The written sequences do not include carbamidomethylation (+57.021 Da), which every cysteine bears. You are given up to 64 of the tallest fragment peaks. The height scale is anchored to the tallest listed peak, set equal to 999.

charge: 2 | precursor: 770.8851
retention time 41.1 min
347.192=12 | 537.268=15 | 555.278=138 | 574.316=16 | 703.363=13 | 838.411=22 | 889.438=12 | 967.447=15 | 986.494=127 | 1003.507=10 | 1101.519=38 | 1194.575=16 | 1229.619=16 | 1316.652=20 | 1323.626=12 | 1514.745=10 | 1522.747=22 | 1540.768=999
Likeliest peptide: [-17.0265]-QLSKDPWENIEAK
Conf.: 0.99
PTMs: cyclisation to pyroglutamate on the N-terminus; Elemental formula: C69H105N17O23; Mass error: -0.8 ppm; Matched intensity: 97%; Cleavages seen: 9 of 12; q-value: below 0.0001; Organism: Chryseobacterium nematophagum
Assigned peaks: 347.19 -> y3, 537.27 -> b5-H2O, 555.28 -> b5, 574.32 -> y5, 703.36 -> y6, 838.41 -> b7, 889.44 -> y7, 967.45 -> b8, 986.49 -> y8, 1101.52 -> y9, 1194.58 -> b10, 1229.62 -> y10, 1316.65 -> y11, 1323.63 -> b11, 1540.77 -> precursor

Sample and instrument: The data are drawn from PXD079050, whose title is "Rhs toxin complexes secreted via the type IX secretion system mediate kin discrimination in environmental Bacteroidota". Taxon: Chryseobacterium nematophagum. Sample details: material: culture supernatant (secreted proteins); genotype: wild type; time: overnight culture; extract: TCA precipitation. Proteolytic enzyme: trypsin. Tandem mass spectra were obtained on timsTOF HT.